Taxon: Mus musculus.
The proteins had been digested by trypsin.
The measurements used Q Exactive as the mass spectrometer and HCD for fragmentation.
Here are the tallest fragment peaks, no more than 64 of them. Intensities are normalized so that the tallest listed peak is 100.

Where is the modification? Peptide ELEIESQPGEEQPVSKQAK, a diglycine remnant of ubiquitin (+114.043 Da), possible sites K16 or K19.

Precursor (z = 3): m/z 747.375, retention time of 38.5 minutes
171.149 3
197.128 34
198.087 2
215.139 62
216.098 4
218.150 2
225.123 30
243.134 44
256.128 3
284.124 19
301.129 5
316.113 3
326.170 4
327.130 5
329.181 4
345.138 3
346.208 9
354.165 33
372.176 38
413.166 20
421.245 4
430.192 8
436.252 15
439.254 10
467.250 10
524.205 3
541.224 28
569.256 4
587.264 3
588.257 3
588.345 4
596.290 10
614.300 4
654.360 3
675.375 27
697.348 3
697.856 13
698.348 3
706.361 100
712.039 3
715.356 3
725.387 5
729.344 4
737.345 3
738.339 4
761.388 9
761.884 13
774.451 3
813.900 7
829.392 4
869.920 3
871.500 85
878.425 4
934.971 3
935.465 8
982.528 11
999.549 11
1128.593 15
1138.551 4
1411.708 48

So it is K16: ELEIESQPGEEQPVSK[GG]QAK. Localization to K16 is in line with y2 at 218.150 and y3 at 346.208; localization to K19 is not.

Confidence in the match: almost certain
Peaks accounted for: PV internal (197.128), SQ-18 internal (198.087), a2 (215.139), SQ internal (216.098), y2 (218.150), b2-18 (225.123), b2 (243.134), PGE internal (284.124), GEE internal (316.113), ESQ-18 internal (327.130), y3-17 (329.181), ESQ internal (345.138), y3 (346.208), b3-18 (354.165), b3 (372.176), PGEE internal (413.166), y7^2 (436.252), b4-18 (467.250), PGEEQ internal (541.224), y4 (588.345), b5-18 (596.290), b5 (614.300), PVSK[GG]Q internal (654.360), y5 (675.375), y12-18^2 (697.348), y12-17^2 (697.856), y12^2 (706.361), PVSK[GG]QA internal (725.387), y13-18^2 (761.388), y13-17^2 (761.884), y6 (774.451), y14^2 (813.900), b7 (829.392), y15-17^2 (869.920), y7 (871.500), y15^2 (878.425), y16^2 (934.971), y8-17 (982.528), y8 (999.549), y9 (1128.593), y12 (1411.708)